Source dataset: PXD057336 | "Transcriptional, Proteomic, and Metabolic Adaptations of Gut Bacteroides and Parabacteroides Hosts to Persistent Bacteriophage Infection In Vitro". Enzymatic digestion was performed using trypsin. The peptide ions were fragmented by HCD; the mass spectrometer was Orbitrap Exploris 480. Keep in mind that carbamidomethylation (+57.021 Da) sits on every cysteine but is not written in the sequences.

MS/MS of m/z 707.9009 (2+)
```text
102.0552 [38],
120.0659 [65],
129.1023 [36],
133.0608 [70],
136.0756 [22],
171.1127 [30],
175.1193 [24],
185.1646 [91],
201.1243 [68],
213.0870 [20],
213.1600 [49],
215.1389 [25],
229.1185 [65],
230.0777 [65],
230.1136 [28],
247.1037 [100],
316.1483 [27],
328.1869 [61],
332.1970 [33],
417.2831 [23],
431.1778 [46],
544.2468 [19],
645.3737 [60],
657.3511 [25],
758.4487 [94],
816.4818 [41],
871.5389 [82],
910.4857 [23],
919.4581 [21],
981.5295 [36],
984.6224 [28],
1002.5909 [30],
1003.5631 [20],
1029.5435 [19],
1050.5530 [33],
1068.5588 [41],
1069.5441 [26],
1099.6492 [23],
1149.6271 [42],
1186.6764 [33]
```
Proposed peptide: DLSDIILTQLQR
Assignment confidence: uncertain, 50%
Also possible: DLSDILLTQLQR [uncertain, 50%]
I/L variants: identical fragment masses.
Precursor neutral mass: 1413.787 Da
Matched peaks, assuming the first:
* 175.1193 = y1+
* 201.1243 = a2+
* 229.1185 = b2+
* 316.1483 = b3+
* 431.1778 = b4+
* 645.3737 = y5+
* 657.3511 = b6+
* 758.4487 = y6+
* 871.5389 = y7+
* 981.5295 = b9-H2O+
* 984.6224 = y8+
* 1099.6492 = y9+
* 1186.6764 = y10+